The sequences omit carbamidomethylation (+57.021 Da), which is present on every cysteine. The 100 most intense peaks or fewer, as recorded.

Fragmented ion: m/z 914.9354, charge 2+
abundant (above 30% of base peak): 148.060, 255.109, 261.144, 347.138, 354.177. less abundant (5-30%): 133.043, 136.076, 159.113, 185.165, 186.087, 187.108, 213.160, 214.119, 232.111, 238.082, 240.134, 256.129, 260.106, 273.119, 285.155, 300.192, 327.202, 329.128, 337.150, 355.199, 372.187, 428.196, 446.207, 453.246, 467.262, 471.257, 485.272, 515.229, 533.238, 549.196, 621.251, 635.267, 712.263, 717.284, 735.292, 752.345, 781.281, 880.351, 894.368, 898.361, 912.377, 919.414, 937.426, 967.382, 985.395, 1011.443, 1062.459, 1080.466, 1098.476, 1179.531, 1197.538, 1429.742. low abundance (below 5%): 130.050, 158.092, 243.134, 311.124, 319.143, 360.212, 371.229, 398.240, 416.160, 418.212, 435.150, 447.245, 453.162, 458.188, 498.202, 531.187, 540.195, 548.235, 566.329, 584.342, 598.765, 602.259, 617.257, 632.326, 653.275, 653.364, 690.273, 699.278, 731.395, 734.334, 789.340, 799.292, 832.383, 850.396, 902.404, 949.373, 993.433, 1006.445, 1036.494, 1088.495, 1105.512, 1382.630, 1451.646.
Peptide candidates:
  SVCVSSDYSIVNASVLE (firm)
PTMs: only the fixed ones
Molecular formula: C77H125N19O30S
Monoisotopic mass: 1827.8560 Da
Precursor error: +0.1 ppm
Intensity explained: 67%
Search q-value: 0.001
Source protein: Serine/threonine-protein kinase Sgk3 (SGK3, Q96BR1)
Protein positions: 461-477
Taxon: Homo sapiens
Specificity: one end was not made by the enzyme
Residues whose order the peaks leave open: S1-V2, S6-D7, N12-A13
Peak assignments:
y1-H2O	130.050
immonium C(cam)	133.043
immonium Y	136.076
y1	148.060
int NA-CO	158.092
a2	159.113
int IV-CO	185.165
int NA	186.087
b2	187.108
int IV	213.160
int VN	214.119
int VC-CO	232.111
y2-H2O	243.134
int NAS-H2O	255.109
int VC	260.106
y2	261.144
int NAS	273.119
int VNA	285.155
int SIV	300.192
a3	319.143
int IVN	327.202
b3-H2O	329.128
b3	347.138
y3	360.212
int ASVL	371.229
int VNAS	372.187
int IVNA	398.240
a4	418.212
b4-H2O	428.196
b4	446.207
y4	447.245
int SSDY	453.162
b5-H2O	515.229
b5	533.238
b6-H2O	602.259
y6	632.326
b7-H2O	717.284
y7	731.395
b7	735.292
b8-H2O	880.351
b8	898.361
b9-H2O	967.382
b9	985.395
b10-H2O	1080.466
b10	1098.476
b11-H2O	1179.531
b11	1197.538
b13	1382.630
b14-H2O	1451.646

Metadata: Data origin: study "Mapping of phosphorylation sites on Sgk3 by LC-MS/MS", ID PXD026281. Sample source (organism): Homo sapiens. The study maps phosphorylation sites on recombinant human Sgk3 kinase purified from two expression hosts, insect Sf9 cells and human HEK 293T cells, to check stimulation loop, turn motif and hydrophobic motif phosphorylation. Each purified protein was digested with GluC and analysed by LC-MS/MS. Recorded for this sample: strain: HEK 293T cells (expression host); material: purified recombinant Sgk3 protein; extract: GluC digest. The protein sample was treated with Glu-C for digestion. Acquired on Q Exactive. Note that fragments of known charge are reported as if singly charged.